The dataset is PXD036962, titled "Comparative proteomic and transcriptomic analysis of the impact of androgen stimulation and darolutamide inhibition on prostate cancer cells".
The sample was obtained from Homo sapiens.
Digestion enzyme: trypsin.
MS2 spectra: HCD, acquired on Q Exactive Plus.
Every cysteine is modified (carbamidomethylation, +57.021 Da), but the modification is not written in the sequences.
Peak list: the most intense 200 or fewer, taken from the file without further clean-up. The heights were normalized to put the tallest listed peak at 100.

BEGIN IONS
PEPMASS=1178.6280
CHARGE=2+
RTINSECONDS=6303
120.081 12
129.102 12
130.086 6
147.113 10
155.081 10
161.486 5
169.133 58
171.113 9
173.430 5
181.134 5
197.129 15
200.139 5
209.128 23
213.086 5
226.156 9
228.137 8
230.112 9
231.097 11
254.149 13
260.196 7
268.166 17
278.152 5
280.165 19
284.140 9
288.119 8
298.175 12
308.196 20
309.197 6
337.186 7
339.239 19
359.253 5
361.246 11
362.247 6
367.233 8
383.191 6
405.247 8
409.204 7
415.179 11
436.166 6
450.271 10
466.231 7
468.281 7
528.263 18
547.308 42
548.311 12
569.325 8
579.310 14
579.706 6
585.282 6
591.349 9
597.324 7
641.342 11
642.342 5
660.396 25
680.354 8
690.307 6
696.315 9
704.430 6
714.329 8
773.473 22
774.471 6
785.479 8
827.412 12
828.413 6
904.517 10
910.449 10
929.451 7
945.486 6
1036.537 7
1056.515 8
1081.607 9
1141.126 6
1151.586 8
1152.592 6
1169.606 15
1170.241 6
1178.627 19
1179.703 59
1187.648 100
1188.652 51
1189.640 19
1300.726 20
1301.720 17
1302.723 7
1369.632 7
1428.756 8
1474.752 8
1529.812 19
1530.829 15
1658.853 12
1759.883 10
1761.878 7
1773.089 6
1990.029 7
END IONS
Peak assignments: y1+ 147.11, y2+ 260.20, y3+ 361.25, y5+ 547.31, y6+ 660.40, y7+ 773.47, y8+ 904.52, y10+ 1187.65, y11+ 1300.73, y17+ 1990.03, b2+ 171.11, b3+ 268.17, b4+ 367.23, b5+ 468.28, b6+ 597.32, b8+ 827.41, b10+ 1056.52, b11+ 1169.61, y1-H2O+ 129.10, y1-NH3+ 130.09, y18-NH3++ 1036.54, b5-H2O+ 450.27, b6-H2O+ 579.31, b7-H2O+ 680.35, b9-H2O+ 910.45, b11-H2O+ 1151.59, a4+ 339.24, a6+ 569.33, parent++ 1178.63, internal GP 155.08, internal PV-CO 169.13, internal PV 197.13, internal TE-H2O 213.09, internal TQ 230.11, internal TE 231.10, internal GPV 254.15, internal PVT-H2O 280.17, internal PW 284.14, internal GET 288.12, internal PVT 298.18, internal PWM 415.18, internal LPWM 528.26, internal PWMLI 641.34, y5+ iso1 548.31, internal PWMLI iso1 642.34, y7+ iso1 774.47, b8+ iso1 828.41, b11-H2O+ iso1 1152.59, y10+ iso1 1188.65, y11+ iso1 1301.72, y11+ iso2 1302.72
Call: LGPVTETETQLPWMLIGETLK
ID confidence: firm, 99%
Modified residues: none | Chemical formula: C107H174N24O33S | Theoretical neutral mass: 2355.2396 Da | Precursor mass error: +0.8 ppm | Bonds covered: 15 of 20 | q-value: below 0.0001 | Source protein: Small subunit processome component 20 homolog (UTP20, O75691) | Taxon: Homo sapiens